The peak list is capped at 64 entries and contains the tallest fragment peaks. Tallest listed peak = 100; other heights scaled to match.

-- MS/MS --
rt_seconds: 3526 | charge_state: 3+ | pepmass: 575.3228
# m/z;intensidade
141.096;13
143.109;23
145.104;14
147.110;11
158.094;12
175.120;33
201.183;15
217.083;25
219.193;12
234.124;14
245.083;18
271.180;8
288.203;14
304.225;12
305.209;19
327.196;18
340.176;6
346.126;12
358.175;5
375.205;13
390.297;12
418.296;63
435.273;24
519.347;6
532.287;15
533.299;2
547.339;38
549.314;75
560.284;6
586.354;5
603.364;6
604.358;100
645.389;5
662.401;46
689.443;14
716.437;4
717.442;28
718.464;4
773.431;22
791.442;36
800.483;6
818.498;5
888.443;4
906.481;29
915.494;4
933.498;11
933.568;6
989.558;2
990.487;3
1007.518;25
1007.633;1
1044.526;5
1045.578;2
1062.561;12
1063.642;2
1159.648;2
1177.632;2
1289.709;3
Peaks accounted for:
- 175.120: y1
- 288.203: y2
- 435.273: y3
- 549.314: y4
- 662.401: y5
- 791.442: y6
- 906.481: y7
- 1007.518: y8
- 1177.632: y10
- 418.296: b1
- 547.339: b2
- 604.358: b3
- 717.442: b4
- 818.498: b5
- 1062.561: b7
- 1289.709: b9
- 158.094: y1-NH3
- 271.180: y2-NH3
- 532.287: y4-NH3
- 773.431: y6-H2O
- 888.443: y7-H2O
- 990.487: y8-NH3
- 586.354: b3-H2O
- 800.483: b5-H2O
- 915.494: b6-H2O
- 390.297: a1
- 519.347: a2
- 217.083: internal TD
- 346.126: internal TDE
- 375.205: internal INF
Candidate sequences: {"(+304.21)-LEGLTDEINFLR": "high"}
Modified residues: an iTRAQ 8-plex tag on the N-terminus
Calculated mass: 1722.9459 Da
Precursor mass error: +0.4 ppm
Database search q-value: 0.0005
Precursor neutral mass: 1722.947 Da
Order not fixed by the main ion series: none

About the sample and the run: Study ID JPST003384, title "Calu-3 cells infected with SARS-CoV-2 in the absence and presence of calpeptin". Sample species: Homo sapiens. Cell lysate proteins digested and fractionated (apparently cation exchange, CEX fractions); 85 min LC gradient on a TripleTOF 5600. Recorded for this sample: strain: Calu-3; material: cells. Cleaved with trypsin. MS instrument: TripleTOF 5600.